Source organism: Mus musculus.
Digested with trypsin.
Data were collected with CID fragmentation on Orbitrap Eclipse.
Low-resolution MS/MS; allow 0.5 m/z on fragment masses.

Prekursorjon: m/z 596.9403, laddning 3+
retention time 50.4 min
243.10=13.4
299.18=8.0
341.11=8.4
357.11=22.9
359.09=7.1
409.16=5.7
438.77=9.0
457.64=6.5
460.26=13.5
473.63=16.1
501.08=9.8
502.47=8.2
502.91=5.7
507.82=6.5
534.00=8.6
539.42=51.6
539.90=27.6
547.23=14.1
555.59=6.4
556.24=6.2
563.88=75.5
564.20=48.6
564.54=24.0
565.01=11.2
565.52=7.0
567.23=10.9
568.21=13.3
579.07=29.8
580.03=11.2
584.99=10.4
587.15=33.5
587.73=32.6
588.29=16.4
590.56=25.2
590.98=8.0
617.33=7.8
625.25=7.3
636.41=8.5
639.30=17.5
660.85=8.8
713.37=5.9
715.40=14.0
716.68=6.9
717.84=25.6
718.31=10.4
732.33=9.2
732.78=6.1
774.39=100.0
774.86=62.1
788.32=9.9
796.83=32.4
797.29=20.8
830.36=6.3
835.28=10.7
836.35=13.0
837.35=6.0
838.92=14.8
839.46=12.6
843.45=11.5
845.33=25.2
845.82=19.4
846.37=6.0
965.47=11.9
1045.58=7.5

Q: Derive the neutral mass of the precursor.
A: 1787.799 Da, calculated as (m/z − 1.00728) × 3.

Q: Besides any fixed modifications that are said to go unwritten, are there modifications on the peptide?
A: The answer is no.

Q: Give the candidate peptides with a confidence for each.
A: VPEWCLDYWHPSEK
Conf.: near certain, 99%

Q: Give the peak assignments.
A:
- 563.88: y(13)^3
- 587.73: y(9)^2
- 796.83: y(12)^2
- 845.33: y(13)^2
- 639.30: y(10)^2
- 473.63: y(7)^2
- 460.26: y(4)
- 843.45: b(7)
- 732.33: y(11)^2
- 299.18: y(5)^2
- 590.98: precursor-H2O^3

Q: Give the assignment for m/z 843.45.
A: You are looking at b(7) at m/z 843.45, which corresponds to the first 7 residues (VPEWCLD), charge 1+.

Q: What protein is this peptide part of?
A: NADH dehydrogenase [ubiquinone] 1 beta subcomplex subunit 9 (Ndufb9, Q9CQJ8), residues 99 to 112.

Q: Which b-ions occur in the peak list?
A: b7.